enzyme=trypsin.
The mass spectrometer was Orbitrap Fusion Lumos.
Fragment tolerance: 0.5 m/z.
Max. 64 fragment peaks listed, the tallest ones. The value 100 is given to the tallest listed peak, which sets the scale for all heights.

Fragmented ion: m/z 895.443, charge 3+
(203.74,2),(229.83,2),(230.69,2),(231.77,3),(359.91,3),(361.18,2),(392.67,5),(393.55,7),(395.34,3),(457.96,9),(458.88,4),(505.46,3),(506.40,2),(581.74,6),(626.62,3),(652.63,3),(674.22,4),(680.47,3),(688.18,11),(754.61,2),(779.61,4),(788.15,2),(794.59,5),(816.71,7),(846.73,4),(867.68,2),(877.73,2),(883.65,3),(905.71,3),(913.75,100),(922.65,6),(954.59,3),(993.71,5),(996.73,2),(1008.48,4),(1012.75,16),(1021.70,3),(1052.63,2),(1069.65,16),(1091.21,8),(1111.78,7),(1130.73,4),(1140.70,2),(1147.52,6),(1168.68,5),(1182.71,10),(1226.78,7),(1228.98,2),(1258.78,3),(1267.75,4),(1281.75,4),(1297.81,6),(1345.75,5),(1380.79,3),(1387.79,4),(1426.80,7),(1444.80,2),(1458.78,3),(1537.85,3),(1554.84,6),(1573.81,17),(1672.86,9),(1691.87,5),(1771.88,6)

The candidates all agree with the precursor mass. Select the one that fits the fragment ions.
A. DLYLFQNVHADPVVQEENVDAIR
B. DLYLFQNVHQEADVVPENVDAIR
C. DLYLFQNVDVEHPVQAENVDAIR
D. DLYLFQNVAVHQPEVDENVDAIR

It is B, DLYLFQNVHQEADVVPENVDAIR. Matched b and y fragment ions: 11 for A, 24 for B, 9 for C and 10 for D.

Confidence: 90%
Assigned peaks:
- b4+, 505.46
- b5+, 652.63
- y7+, 816.71
- y15++, 846.73
- y8+, 913.75
- b8+, 993.71
- y9+, 1012.75
- y10+, 1111.78
- b9+, 1130.73
- y20++, 1147.52
- y11+, 1226.78
- y21++, 1228.98
- b10+, 1258.78
- y12+, 1297.81
- b11+, 1387.79
- y13+, 1426.80
- b12+, 1458.78
- y14+, 1554.84
- b13+, 1573.81
- b14+, 1672.86
- y15+, 1691.87
- b15+, 1771.88